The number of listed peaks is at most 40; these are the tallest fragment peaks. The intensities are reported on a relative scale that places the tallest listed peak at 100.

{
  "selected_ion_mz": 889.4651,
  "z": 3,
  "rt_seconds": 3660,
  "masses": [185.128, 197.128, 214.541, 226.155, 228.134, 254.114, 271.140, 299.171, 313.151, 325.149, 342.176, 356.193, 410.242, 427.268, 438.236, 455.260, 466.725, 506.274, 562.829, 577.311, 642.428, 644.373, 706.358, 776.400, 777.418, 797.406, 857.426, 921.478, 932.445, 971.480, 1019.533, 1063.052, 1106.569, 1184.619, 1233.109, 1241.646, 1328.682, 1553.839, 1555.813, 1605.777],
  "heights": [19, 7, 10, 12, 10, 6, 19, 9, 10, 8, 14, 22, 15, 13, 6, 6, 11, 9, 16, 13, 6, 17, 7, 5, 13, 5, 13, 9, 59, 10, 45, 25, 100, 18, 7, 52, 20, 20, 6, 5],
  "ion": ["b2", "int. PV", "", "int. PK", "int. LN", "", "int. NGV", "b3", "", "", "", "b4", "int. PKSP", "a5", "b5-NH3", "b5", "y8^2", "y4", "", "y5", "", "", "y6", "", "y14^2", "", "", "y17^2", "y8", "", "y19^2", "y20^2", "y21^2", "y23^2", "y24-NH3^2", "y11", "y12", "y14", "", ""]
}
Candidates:
1. ALNGVSSPVSSNPKSPVLPEEAPFSR 0.99
Elemental formula: C117H188N32O39
Calculated monoisotopic mass: 2665.3711 Da
Precursor error: +0.9 ppm
Matched intensity: 80%
Bond coverage: 14 of 25
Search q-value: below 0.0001
Protein: Protein phosphatase 1 regulatory subunit 12C (Ppp1r12c, Q3UMT1)
Organism: Mus musculus
Precursor neutral mass: 2665.373 Da

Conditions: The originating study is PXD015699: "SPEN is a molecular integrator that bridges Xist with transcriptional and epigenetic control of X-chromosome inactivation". Sample species: Mus musculus. Digest: trypsin. Data were collected with HCD fragmentation on Q Exactive HF-X.